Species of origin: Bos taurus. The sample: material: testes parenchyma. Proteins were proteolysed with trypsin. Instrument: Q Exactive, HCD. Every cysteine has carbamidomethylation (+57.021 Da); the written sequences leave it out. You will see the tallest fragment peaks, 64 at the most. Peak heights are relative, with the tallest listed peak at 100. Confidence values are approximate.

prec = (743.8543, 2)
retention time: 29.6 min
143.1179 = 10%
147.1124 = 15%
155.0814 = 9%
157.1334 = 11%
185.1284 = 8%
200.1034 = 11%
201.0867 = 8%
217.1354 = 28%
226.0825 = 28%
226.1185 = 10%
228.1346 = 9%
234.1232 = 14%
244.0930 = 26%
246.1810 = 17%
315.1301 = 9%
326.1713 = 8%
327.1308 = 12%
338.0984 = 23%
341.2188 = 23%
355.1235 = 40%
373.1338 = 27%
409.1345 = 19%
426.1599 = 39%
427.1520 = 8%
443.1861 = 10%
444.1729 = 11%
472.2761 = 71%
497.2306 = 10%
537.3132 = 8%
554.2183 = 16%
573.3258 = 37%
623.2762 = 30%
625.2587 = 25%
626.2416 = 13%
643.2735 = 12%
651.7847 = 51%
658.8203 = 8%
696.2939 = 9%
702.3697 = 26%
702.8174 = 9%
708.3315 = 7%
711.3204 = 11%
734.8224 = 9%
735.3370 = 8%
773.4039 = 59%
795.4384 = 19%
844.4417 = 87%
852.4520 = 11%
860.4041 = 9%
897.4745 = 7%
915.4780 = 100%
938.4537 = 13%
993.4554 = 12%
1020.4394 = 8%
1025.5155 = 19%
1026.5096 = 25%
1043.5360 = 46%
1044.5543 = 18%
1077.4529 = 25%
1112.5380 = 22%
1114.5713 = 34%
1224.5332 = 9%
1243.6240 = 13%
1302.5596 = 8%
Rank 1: ENEAQAAAETPEVK
P(correct): 0.99
Mods: none
Chemical formula: C61H99N17O26
Calculated mass: 1485.6947 Da
Error: -0.4 ppm
Cleavages seen: 11 of 13
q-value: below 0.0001
Species: Bos taurus
Precursor neutral mass: 1485.694 Da
Residues the ladder does not order: E1-N2, P11-E12
Peak annotations: 915.48: y9, 844.44: y8, 472.28: y4, 773.40: y7, 1043.54: y10, 355.12: b3-H2O, 426.16: b4-H2O, 573.33: y5, 1114.57: y11, 226.08: b2-H2O, 373.13: b3, 244.09: b2, 702.37: y6, 1026.51: y10-NH3, 625.26: b6-H2O, 246.18: y2, 554.22: b5-H2O, 147.11: y1, 626.24: b6-NH3, 1243.62: y12, 643.27: b6, 444.17: b4, 200.10: int. AQ, 443.19: int. NEAQ, 315.13: int. NEA, 696.29: b7-H2O, 201.09: int. EA, 735.34: parent-NH3++, 326.17: int. PEV, 897.47: y9-H2O